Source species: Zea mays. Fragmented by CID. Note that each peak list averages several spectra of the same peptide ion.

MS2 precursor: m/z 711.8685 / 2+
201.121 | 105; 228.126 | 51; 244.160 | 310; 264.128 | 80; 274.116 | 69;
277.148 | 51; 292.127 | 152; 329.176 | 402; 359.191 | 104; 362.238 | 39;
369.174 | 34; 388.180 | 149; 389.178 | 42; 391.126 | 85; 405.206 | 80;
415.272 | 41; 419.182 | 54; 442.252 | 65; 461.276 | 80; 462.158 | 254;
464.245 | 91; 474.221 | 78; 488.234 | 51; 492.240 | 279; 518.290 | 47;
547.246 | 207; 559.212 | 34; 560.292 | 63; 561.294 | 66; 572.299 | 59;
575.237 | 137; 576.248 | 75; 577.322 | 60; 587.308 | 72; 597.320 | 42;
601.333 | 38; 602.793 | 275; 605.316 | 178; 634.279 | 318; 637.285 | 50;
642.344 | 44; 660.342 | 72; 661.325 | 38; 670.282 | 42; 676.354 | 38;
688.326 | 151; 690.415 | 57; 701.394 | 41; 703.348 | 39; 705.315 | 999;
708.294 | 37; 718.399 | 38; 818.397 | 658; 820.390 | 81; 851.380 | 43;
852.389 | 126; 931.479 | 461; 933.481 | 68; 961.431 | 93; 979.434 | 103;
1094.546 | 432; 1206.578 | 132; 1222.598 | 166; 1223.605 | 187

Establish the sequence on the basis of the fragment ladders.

The neutral mass is 1421.722 Da for the 2+ precursor at m/z 711.8685.

y series, read from the C-terminus, beginning at water plus a proton (19.018):
y2 244.160: +225.142 = possibly K + P
y3 359.191: +115.031 = D
y5 547.246: +188.055 = possibly G + M
y6 634.279: +87.033 = S
y7 705.315: +71.036 = A
y8 818.397: +113.082 = L/I
y9 931.479: +113.082 = L/I
y10 1094.546: +163.067 = Y
y11 1222.598: +128.052 = Q
From: last y ion; to: whole peptide (MH+); difference: 200.13 = possibly L/I + S, or T + V

Here is the b series, read from the N-terminus and starting from a proton (1.007):
b2 201.121: +200.114 = possibly L/I + S, or T + V
b3 329.176: +128.055 = Q
b4 492.240: +163.064 = Y
b5 605.316: +113.076 = L/I
b6 718.399: +113.083 = L/I
b 933.481: +215.082 = possibly N + T, or Q + S

From b 933.481, y 547.246 and the neutral mass: 56.99 = G
From b 933.481, y 359.191 and the neutral mass: 131.07 = M

Partial sequence: (200.114 Da)QYLLASGMD(225.142 Da). L = Leu or Ile.

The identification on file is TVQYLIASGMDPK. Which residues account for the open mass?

TV weighs 200.116, for the gap of 200.114.
PK weighs 225.148, for the gap of 225.142.
Whole peptide: calculated 1421.722 Da, measured 1421.722.

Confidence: 0.99
Interpreted peaks: {"b2": 201.121, "y2": 244.160, "int. QY-CO": 264.128, "int. YL": 277.148, "int. QY": 292.127, "b3": 329.176, "y3": 359.191, "int. SGMD": 391.126, "int. QYL": 405.206, "int. YLIA": 461.276, "a4": 464.245, "b4-H2O": 474.221, "b4": 492.240, "int. QYLI": 518.290, "y5": 547.246, "a5": 577.322, "b5-H2O": 587.308, "y11-H2O^2+": 602.793, "b5": 605.316, "y6": 634.279, "y12^2+": 661.325, "a6": 690.415, "b6-NH3": 701.394, "parent-NH3^2+": 703.348, "y7": 705.315, "b6": 718.399, "y8": 818.397, "y9": 931.479, "b9": 933.481, "y10": 1094.546, "y11": 1222.598, "y11 iso1": 1223.605}